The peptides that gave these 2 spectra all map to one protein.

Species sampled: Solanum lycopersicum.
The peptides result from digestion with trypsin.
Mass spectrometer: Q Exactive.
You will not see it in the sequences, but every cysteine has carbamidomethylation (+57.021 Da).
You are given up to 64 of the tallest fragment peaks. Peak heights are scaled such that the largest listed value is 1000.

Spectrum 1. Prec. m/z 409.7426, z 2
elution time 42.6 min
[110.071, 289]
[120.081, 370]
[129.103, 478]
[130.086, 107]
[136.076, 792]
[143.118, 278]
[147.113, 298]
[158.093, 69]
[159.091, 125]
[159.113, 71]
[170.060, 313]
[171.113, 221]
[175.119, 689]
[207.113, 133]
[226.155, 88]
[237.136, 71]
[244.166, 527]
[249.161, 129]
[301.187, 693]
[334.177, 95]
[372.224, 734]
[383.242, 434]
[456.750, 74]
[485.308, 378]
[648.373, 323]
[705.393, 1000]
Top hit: LGYIAGPK (confident, 99%)
Marked peaks: y1 +K at 147.113, y2 +P at 244.166, y3 +G at 301.187, y4 +A at 372.224, y5 +I at 485.308, y6 +Y at 648.373, y7 +G at 705.393, b2 +LG at 171.113, b3 +Y at 334.177, y1-H2O at 129.103, y1-NH3 at 130.086, y2-H2O at 226.155, a2 at 143.118, Y immonium at 136.076

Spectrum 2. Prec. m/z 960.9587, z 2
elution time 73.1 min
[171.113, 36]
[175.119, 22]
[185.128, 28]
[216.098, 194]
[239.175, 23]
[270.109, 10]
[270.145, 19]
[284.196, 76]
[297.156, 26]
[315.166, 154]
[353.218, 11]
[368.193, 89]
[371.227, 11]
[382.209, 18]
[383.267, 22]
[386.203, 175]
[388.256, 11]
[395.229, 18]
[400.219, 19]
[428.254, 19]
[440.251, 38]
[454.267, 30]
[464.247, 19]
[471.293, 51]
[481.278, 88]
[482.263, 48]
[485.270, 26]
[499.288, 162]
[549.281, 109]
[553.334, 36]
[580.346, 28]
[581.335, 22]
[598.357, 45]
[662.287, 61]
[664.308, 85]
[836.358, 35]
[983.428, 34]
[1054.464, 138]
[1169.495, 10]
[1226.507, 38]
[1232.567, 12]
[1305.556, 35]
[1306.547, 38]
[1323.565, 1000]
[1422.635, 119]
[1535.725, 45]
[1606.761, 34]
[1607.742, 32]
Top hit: SQVALVPGDAFGDDTCIR (confident, 99%)
Marked peaks: y1 +R at 175.119, y4 +TCI at 549.281, y5 +D at 664.308, y7 +GD at 836.358, y8 +F at 983.428, y9 +A at 1054.464, y10 +D at 1169.495, y11 +G at 1226.507, y12 +P at 1323.565, y12²⁺ at 662.287, y13 +V at 1422.635, y14 +L at 1535.725, y15 +A at 1606.761, b2 +SQ at 216.098, b3 +V at 315.166, b4 +A at 386.203, b5 +L at 499.288, b6 +V at 598.357, y12-H2O at 1305.556, y12-NH3 at 1306.547, b3-H2O at 297.156, b4-H2O at 368.193, b5-H2O at 481.278, b5-NH3 at 482.263, b6-H2O at 580.346, b6-NH3 at 581.335, a5 at 471.293, internal VA at 171.113, internal AL at 185.128, internal PGD at 270.109, internal VAL at 284.196, internal VALV at 383.267

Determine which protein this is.
Bifunctional aspartate aminotransferase and glutamate/aspartate-prephenate aminotransferase (PAT, E5LBC4).

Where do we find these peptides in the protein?
LGYIAGPK (320-327), SQVALVPGDAFGDDTCIR (433-450).

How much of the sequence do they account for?
26 of 480 amino acid residues (5%).